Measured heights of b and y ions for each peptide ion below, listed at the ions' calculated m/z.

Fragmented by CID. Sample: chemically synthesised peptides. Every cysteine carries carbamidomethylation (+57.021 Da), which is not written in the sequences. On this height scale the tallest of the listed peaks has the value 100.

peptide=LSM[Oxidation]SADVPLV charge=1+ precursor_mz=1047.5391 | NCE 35
328.223	2	y3
427.292	2	y4
506.228	2	b5
542.318	1	y5
621.255	6	b6
700.388	2	y7
720.323	100	b7
817.376	2	b8
847.423	1	y8
930.460	16	b9

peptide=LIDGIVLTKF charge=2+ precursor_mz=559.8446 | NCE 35
166.086	17	y1
227.175	24	b2
294.181	20	y2
342.202	9	b3
395.229	19	y3
399.224	17	b4
477.305	75	b9++
508.313	22	y4
512.308	75	b5
607.381	45	y5
611.376	51	b6
720.465	4	y6
724.460	32	b7
777.487	13	y7
825.508	60	b8
892.514	100	y8
953.603	99	b9
1005.598	2	y9

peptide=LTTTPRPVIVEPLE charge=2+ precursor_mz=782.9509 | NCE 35
261.145	5	y2
358.197	46	y3
487.240	13	y4
539.835	1	b10++
574.837	1	y10++
586.308	5	y5
604.356	4	b11++
652.882	16	b12++
670.388	3	b6
675.885	3	y12++
699.392	3	y6
709.424	17	b13++
726.409	1	y13++
767.441	1	b7
866.509	5	b8
895.513	2	y8
979.594	18	b9
1078.662	44	b10
1148.667	9	y10
1207.704	100	b11
1249.715	1	y11
1350.763	1	y12
1417.841	3	b13

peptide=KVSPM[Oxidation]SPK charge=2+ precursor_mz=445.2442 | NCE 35
228.171	11	b2
244.166	3	y2
288.147	2	y5++
315.203	5	b3
331.198	3	y3
331.663	5	y6++
372.191	2	b7++
381.197	3	y7++
412.255	2	b4
559.291	5	b5
575.286	22	y5
646.323	3	b6
662.318	100	y6
743.376	3	b7
761.386	75	y7

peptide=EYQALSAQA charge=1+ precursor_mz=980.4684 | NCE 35
421.172	2	b3
489.267	6	y5
492.209	6	b4
560.304	6	y6
605.293	40	b5
688.362	6	y7
692.325	27	b6
763.362	57	b7
891.421	100	b8

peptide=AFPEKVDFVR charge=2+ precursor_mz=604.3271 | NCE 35
219.113	1	b2
421.256	6	y3
495.274	100	y8++
536.283	4	y4
568.809	5	y9++
573.303	2	b5
635.351	6	y5
763.446	6	y6
787.398	3	b7
892.489	2	y7
989.541	10	y8

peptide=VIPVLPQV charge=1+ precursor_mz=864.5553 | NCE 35
310.213	6	b3
343.198	54	y3
409.281	13	b4
456.282	10	y4
522.365	30	b5
619.418	2	b6
652.403	100	y6
747.476	5	b7

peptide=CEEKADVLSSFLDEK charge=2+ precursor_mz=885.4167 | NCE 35
276.155	17	y2
290.081	12	b2
391.182	21	y3
419.123	33	b3
469.745	8	y8++
473.221	4	b8++
504.266	25	y4
519.279	8	y9++
547.218	17	b4
560.253	8	b10++
576.793	8	y10++
612.311	8	y11++
618.255	21	b5
633.787	4	b11++
651.335	33	y5
676.359	50	y12++
733.282	42	b6
738.367	100	y6
740.880	62	y13++
747.843	25	b13++
805.401	21	y14++
812.364	38	b14++
825.399	96	y7
832.351	79	b7
938.483	79	y8
945.435	50	b8
1032.467	29	b9
1037.551	62	y9
1119.499	8	b10
1152.578	75	y10
1223.615	83	y11
1266.567	12	b11
1351.710	29	y12
1379.651	21	b12
1480.753	8	y13
1494.678	71	b13
1623.721	12	b14

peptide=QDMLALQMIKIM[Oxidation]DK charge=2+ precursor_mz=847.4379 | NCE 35
375.133	11	b3
409.175	21	y3
488.217	16	b4
522.259	32	y4
559.254	11	b5
568.314	11	y9++
603.833	16	y10++
643.354	5	b11++
650.354	42	y5
660.375	11	y11++
672.339	16	b6
716.872	11	b12++
725.895	100	y12++
763.438	32	y6
774.385	26	b13++
783.409	63	y13++
800.397	21	b7
894.479	42	y7
931.438	16	b8
1022.537	37	y8
1044.522	16	b9
1135.621	42	y9
1172.617	11	b10
1206.658	42	y10
1285.701	21	b11
1319.743	11	y11
1432.736	11	b12
1450.783	11	y12
1547.763	16	b13

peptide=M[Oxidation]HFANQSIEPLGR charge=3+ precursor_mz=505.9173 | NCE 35
221.642	8	y4++
232.140	8	y2
286.164	5	y5++
309.129	2	b5++
342.706	10	y6++
345.224	2	y3
373.158	17	b6++
386.222	4	y7++
416.674	35	b7++
432.170	2	b3
442.277	76	y4
450.251	9	y8++
473.216	54	b8++
537.737	81	b9++
571.320	100	y5
586.264	1	b10++
617.250	4	b5
642.806	2	b11++
684.404	31	y6
745.309	6	b6
771.436	12	y7
832.341	10	b7
945.425	6	b8
1074.467	3	b9

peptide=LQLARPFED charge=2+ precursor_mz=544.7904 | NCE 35
242.150	36	b2
263.087	4	y2
332.158	2	y5++
340.216	2	b6++
355.234	13	b3
410.156	2	y3
413.750	2	b7++
426.271	4	b4
478.272	49	b8++
488.248	13	y8++
507.209	34	y4
582.372	30	b5
663.310	12	y5
734.347	36	y6
826.493	17	b7
847.431	100	y7
955.536	4	b8
975.489	1	y8

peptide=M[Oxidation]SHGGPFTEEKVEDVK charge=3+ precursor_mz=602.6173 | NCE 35
246.181	19	y2
486.177	1	b5
490.251	1	y4
538.777	2	y9++
583.229	1	b6
589.319	2	y5
658.801	2	b12++
717.414	4	y6
717.859	3	y13++
723.322	3	b13++
730.298	2	b7
780.835	100	b14++
786.389	3	y14++
830.370	5	b15++
831.345	3	b8
846.457	1	y7
960.388	2	b9
1089.431	3	b10

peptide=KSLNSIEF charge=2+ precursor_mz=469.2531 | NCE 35
166.086	41	y1
295.129	15	y2
322.192	2	b6++
329.218	2	b3
386.714	17	b7++
408.213	2	y3
443.261	5	b4
495.245	4	y4
530.293	4	b5
609.288	2	y5
643.377	41	b6
722.372	2	y6
772.420	100	b7

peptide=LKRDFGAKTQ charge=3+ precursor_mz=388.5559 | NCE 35
147.076	7	y1
199.647	2	b3++
224.132	1	y4++
242.186	3	b2
248.124	8	y2
252.642	2	y5++
257.161	76	b4++
326.177	34	y6++
330.695	26	b5++
359.206	39	b6++
376.219	15	y3
383.690	1	y7++
394.724	7	b7++
398.287	3	b3
447.256	18	y4
458.772	22	b8++
461.741	69	y8++
504.278	46	y5
509.296	27	b9++
513.314	34	b4
525.788	100	y9++
651.346	24	y6
660.383	2	b5
788.441	4	b7